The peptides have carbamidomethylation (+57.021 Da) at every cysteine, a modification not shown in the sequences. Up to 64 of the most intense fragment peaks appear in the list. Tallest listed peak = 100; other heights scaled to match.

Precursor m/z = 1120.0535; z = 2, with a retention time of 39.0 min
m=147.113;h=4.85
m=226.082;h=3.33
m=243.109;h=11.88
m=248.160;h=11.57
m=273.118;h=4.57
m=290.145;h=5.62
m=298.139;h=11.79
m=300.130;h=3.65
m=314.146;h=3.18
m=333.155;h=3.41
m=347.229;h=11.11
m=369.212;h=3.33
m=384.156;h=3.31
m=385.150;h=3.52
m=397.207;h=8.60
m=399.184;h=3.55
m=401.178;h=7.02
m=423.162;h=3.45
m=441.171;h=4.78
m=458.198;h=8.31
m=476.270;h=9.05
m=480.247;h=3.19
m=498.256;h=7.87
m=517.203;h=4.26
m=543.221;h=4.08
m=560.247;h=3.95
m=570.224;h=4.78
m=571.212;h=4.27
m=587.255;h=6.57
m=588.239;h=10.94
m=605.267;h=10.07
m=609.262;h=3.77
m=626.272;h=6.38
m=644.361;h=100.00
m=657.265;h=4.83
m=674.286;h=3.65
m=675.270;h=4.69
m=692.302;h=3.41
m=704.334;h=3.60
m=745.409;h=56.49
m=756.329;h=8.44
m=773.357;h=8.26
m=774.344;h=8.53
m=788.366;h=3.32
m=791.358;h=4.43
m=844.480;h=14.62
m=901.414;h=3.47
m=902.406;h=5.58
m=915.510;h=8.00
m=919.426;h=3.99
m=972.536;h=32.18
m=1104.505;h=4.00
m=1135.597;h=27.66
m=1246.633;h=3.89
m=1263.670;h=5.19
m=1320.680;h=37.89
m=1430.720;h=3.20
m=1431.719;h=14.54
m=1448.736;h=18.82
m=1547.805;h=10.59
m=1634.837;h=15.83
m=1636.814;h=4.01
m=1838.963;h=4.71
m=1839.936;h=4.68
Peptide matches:
1. SANQGFSVQGQYGAVTPAEVTK (high)
Calculated monoisotopic mass: 2238.0917 Da
Precursor error: +0.3 ppm
Explained intensity: 85%
Cleavages seen: 17 of 21
Species: Homo sapiens
Observed mass: 2238.092 Da
Fragment assignments: 147.113 -> y1; 243.109 -> int NQ; 248.160 -> y2; 273.118 -> b3; 298.139 -> int PAE; 300.130 -> int NQG; 314.146 -> int ANQ; 333.155 -> int QGF; 347.229 -> y3; 369.212 -> int AVTP; 384.156 -> b4-NH3; 397.207 -> int PAEV; 399.184 -> int TPAE; 401.178 -> b4; 441.171 -> b5-NH3; 458.198 -> b5; 476.270 -> y4; 498.256 -> int PAEVT; 587.255 -> b6-H2O; 588.239 -> b6-NH3; 605.267 -> b6; 644.361 -> y6; 674.286 -> b7-H2O; 675.270 -> b7-NH3; 692.302 -> b7; 745.409 -> y7; 773.357 -> b8-H2O; 774.344 -> b8-NH3; 844.480 -> y8; 901.414 -> b9-H2O; 902.406 -> b9-NH3; 915.510 -> y9; 919.426 -> b9; 972.536 -> y10; 1104.505 -> b11; 1135.597 -> y11; 1246.633 -> y12-NH3; 1320.680 -> y13; 1430.720 -> y14-H2O; 1431.719 -> y14-NH3; 1448.736 -> y14; 1547.805 -> y15; 1634.837 -> y16

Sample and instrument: The sample analysed here came from Homo sapiens. Fragmentation was done with HCD.